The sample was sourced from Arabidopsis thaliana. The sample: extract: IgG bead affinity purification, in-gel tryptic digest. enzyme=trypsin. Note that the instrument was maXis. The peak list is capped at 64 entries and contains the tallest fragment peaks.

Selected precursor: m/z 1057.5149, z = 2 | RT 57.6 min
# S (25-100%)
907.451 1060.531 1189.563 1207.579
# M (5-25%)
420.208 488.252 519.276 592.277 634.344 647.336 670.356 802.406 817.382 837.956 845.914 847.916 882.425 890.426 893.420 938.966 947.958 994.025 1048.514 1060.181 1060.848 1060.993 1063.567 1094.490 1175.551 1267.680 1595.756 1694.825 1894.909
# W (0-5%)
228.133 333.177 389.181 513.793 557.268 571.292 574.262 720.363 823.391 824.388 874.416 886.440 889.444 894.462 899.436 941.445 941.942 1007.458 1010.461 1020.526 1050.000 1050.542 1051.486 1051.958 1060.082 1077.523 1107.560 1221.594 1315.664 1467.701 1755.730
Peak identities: no assignments
Candidate sequences: unknown